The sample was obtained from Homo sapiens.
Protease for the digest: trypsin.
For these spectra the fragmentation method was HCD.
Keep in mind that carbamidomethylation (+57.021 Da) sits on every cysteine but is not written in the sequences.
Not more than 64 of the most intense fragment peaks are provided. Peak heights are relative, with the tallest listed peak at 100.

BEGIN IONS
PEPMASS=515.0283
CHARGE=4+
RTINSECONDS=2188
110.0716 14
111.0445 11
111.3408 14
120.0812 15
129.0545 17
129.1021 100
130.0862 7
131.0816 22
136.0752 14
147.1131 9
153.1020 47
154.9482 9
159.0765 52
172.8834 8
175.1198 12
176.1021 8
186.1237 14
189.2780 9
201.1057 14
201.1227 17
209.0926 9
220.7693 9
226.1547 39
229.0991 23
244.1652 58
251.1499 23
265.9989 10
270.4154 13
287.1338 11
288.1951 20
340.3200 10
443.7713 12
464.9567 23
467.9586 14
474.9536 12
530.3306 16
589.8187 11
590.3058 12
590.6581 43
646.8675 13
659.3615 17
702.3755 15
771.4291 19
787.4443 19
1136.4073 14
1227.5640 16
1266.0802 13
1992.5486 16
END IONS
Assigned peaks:
* 147.11 = y(1)
* 244.17 = y(2)
* 530.33 = y(5)
* 659.36 = y(6)
* 589.82 = y(10) 2+
* 771.43 = y(13) 2+
* 590.66 = y(15) 3+
* 159.08 = b(2)
* 287.13 = b(3)
* 129.10 = y(1)-H2O
* 130.09 = y(1)-NH3
* 226.15 = y(2)-H2O
* 131.08 = a(2)
* 110.07 = immonium H
* 136.08 = immonium Y
Candidate: TGQPMIHIYLDKETGKPK with an M+1 precursor
Estimated probability: 90%
Calculated mass: 2055.0823 Da
Share of listed intensity explained: 47%
Bonds covered: 8 of 17
Order taken from the database: T1-G2, P4-M5, I6-I8, Y9-K12, T14-K16